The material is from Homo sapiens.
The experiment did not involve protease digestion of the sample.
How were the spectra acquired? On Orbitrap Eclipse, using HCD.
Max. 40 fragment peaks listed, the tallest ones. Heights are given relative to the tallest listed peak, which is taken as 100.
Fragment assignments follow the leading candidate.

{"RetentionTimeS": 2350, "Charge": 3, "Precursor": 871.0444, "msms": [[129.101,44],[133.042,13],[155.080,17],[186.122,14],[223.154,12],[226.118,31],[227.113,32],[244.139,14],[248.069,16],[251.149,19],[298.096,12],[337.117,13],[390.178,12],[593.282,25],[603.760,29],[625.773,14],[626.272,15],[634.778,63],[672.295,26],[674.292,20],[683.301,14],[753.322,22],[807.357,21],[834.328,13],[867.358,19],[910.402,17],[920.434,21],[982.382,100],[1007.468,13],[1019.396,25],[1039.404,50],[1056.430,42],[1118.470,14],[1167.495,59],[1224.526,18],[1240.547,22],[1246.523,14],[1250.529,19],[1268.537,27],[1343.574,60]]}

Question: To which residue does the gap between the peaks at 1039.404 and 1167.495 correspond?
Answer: Measured gap 128.091 versus residue mass 128.095: a match to lysine (K).

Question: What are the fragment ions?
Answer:
ion	m/z
imm. C(cam)	133.042
int. PG	155.080
int. GK	186.122
int. HL-CO	223.154
int. PGA	226.118
b2-NH3	227.113
b2	244.139
int. SC[+57.0215]	248.069
int. HL	251.149
int. C[+57.0215]H	298.096
y3	337.117
b3-NH3	390.178
b4	593.282
b10-H2O^2	625.773
b10-NH3^2	626.272
b10^2	634.778
y13^2	672.295
y6	674.292
b11^2	683.301
b5	753.322
y7	834.328
b6	867.358
b7	982.382
y9	1019.396
b8	1039.404
y10	1118.470
b9	1167.495
a10	1240.547
y12	1246.523
b10-H2O	1250.529
b10	1268.537
y13	1343.574

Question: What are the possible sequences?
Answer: SRYWC[+57.0215]NDGKTPGAVNAC[+57.0215]HLSC[+57.0215]SA
Chance of being right: 0.99

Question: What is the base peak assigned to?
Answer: m/z 982.382, ion b7, the first 7 residues (SRYWCND), charge 1+.